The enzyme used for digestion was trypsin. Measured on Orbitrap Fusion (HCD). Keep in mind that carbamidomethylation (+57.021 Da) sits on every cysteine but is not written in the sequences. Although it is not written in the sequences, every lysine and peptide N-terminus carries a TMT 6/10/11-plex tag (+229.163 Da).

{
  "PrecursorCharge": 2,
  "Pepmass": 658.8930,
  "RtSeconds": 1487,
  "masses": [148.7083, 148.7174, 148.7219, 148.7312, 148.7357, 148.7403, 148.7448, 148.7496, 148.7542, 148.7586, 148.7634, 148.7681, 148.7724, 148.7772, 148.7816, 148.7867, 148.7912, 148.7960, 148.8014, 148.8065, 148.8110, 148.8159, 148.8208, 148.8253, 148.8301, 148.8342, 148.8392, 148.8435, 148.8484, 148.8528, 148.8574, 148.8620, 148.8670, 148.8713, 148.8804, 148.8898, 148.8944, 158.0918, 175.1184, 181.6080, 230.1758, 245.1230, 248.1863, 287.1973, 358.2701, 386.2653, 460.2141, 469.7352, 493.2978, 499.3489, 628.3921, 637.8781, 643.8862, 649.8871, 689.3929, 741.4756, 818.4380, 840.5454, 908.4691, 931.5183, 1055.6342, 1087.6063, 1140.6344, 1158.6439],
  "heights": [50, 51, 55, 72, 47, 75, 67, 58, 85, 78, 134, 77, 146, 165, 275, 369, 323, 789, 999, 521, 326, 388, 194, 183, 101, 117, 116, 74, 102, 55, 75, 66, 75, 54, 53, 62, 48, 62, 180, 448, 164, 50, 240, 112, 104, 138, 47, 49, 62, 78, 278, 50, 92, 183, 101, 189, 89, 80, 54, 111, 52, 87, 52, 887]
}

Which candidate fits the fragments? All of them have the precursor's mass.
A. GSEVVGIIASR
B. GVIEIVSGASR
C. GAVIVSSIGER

Result: B, GVIEIVSGASR. Number of matched b and y ions: 3 for A, 11 for B and 2 for C.

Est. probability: 99%
Labelled peaks:
y1+	175.1184
y7+	689.3929
y8+	818.4380
y9+	931.5183
b1+	287.1973
b2+	386.2653
b3+	499.3489
b4+	628.3921
b5+	741.4756
b6+	840.5454
b9+	1055.6342
y1-NH3+	158.0918
y2-NH3+	245.1230
y5-NH3+	460.2141
a2+	358.2701
prec-H2O++	649.8871